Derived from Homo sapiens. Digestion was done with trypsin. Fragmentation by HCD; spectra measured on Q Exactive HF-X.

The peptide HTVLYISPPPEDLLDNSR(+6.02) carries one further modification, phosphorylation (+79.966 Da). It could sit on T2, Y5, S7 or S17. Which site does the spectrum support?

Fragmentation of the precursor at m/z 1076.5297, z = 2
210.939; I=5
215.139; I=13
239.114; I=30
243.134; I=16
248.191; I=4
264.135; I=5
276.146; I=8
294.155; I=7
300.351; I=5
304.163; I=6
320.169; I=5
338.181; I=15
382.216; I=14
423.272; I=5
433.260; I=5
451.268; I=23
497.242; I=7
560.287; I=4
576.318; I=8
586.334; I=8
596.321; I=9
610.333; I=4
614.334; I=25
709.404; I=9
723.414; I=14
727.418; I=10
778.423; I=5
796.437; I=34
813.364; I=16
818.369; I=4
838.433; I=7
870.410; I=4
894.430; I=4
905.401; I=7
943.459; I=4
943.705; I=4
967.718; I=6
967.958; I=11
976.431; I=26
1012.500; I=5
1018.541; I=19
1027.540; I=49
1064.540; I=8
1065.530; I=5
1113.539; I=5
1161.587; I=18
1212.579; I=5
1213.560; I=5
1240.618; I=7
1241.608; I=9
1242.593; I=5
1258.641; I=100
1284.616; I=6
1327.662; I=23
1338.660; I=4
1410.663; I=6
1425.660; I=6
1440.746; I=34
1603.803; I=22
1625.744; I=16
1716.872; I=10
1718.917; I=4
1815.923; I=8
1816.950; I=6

On the basis of b5 at 614.334, b6 at 727.418 and y12 at 1425.660, the site that fits is S7, not Y5. A fit to b2 at 239.114, b4 at 451.268 and b5 at 614.334 is obtained with S7 and not with T2. For y3 at 382.216, y10 at 1161.587 and y11 at 1258.641, S7 gives a match and placement on S17 gives none. site: S7 | peptide: HTVLYIS(+79.97)PPPEDLLDNSR(+6.02).

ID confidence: 0.99
Peak annotations: 239.114 b2, 320.169 b3-H2O, 338.181 b3, 382.216 y3, 423.272 a4, 433.260 b4-H2O, 451.268 b4, 497.242 y4, 586.334 a5, 596.321 b5-H2O, 610.333 y5, 614.334 b5, 709.404 b6-H2O, 723.414 y6, 727.418 b6, 796.437 b7-H3PO4, 838.433 y7, 894.430 b7, 1027.540 p-H3PO4^2+, 1064.540 y9, 1161.587 y10, 1240.618 y11-H2O, 1241.608 y11-NH3, 1258.641 y11, 1327.662 y12-H3PO4, 1425.660 y12, 1440.746 y13-H3PO4, 1603.803 y14-H3PO4, 1716.872 y15-H3PO4